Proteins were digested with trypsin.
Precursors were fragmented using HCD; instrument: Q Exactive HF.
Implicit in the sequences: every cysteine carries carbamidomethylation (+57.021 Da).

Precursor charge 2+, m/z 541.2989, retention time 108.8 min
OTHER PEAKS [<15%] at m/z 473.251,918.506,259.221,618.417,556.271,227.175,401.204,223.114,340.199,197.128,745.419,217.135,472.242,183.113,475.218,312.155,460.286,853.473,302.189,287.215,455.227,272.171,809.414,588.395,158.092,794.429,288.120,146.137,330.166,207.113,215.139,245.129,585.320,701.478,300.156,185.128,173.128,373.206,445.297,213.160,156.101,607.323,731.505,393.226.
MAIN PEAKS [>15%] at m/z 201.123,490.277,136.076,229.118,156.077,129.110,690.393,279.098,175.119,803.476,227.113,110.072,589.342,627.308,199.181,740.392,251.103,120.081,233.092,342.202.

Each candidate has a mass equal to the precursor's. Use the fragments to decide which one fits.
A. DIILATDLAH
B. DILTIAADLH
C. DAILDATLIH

It's A: DIILATDLAH. Matched b and y ions: 10 for A, 6 for B and 2 for C.

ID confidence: high, 99%
Peak labels: 110.072 = imm(H), 156.077 = y1, 201.123 = a2, 227.113 = y2, 229.118 = b2, 288.120 = internal ATD, 300.156 = internal DLA, 312.155 = internal TDL-H2O, 330.166 = internal TDL, 340.199 = y3, 342.202 = b3, 401.204 = internal LATD, 455.227 = y4, 556.271 = y5, 627.308 = y6, 740.392 = y7, 853.473 = y8